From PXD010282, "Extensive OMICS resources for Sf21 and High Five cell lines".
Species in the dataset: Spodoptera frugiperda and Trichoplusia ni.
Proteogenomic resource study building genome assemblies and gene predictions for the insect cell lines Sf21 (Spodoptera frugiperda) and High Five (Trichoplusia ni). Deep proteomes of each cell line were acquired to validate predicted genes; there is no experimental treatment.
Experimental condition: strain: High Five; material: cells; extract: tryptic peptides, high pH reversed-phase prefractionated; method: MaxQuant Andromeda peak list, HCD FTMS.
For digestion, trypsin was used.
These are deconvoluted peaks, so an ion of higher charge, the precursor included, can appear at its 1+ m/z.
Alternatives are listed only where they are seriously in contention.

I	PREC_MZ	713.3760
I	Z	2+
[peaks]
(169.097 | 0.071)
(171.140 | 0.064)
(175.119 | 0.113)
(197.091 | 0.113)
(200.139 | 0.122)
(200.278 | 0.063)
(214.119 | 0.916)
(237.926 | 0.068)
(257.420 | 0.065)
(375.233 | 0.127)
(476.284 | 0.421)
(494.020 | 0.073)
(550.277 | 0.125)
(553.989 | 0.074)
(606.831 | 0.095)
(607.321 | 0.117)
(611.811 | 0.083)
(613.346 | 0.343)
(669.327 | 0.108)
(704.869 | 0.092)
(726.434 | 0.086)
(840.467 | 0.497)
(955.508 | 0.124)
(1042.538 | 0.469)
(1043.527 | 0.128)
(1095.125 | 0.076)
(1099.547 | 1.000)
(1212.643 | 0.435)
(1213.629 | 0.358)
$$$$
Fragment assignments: 175.119 (y(1)), 375.233 (y(3)), 476.284 (y(4)), 613.346 (y(5)), 726.434 (y(6)), 840.467 (y(7)), 955.508 (y(8)), 1042.538 (y(9)), 1099.547 (y(10)), 550.277 (y(10)^2), 1212.643 (y(11)), 606.831 (y(11)^2), 214.119 (b(2)), 197.091 (b(2)-NH3), 704.869 (parent-NH3^2)
Peptide: VNLGSDNLHTSIR (99%)
Modified residues: none
Matched intensity: 77%
Bond coverage: 10 of 12
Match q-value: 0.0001
Taxon: Trichoplusia ni
Residues the ladder does not order: V1-N2, S11-I12